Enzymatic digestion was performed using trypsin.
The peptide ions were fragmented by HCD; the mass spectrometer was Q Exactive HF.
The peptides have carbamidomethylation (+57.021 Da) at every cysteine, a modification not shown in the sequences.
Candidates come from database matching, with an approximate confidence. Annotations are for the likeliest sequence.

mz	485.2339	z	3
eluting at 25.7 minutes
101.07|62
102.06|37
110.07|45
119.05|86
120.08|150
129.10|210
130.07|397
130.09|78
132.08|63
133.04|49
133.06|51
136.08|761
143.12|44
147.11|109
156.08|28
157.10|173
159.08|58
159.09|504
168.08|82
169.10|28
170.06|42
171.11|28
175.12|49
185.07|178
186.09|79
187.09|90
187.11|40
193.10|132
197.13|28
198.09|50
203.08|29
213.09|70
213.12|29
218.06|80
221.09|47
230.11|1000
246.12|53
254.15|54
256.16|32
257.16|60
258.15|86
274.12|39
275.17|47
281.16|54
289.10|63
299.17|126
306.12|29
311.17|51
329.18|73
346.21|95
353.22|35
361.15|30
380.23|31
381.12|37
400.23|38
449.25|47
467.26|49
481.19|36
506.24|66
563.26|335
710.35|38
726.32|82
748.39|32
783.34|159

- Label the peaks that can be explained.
  147.11 = y(1) +K; 275.17 = y(2) +Q; 346.21 = y(3) +A; 506.24 = y(4) +C; 563.26 = y(5) +G; 726.32 = y(6) +Y; 783.34 = y(7) +G; 186.09 = b(2) +QG; 299.17 = b(3) +I; 129.10 = y(1)-H2O; 130.09 = y(1)-NH3; 257.16 = y(2)-H2O; 258.15 = y(2)-NH3; 329.18 = y(3)-NH3; 168.08 = b(2)-H2O; 281.16 = b(3)-H2O; 380.23 = b(4)-H2O; 467.26 = b(5)-H2O; 101.07 = a(1); 143.12 = internal-GI-CO; 169.10 = internal-VS-H2O; 171.11 = internal-GI; 187.11 = internal-VS; 193.10 = internal-GY-CO; 218.06 = internal-GC; 221.09 = internal-GY; 246.12 = internal-SW-CO; 274.12 = internal-SW; 289.10 = internal-GCA; 381.12 = internal-YGC; 133.04 = Imm-C(cam); 136.08 = Imm-Y; 159.09 = Imm-W

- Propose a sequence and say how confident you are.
  QGIVSWGYGCAQK
Confidence: 99%

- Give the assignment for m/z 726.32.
  At m/z 726.32 the ion is y(6), which denotes the last 6 residues (YGCAQK), charge 1+.

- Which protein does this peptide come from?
  Anionic trypsin (Q29463, Bos taurus), residues 211 to 223 (other genes whose proteins hold it: 1).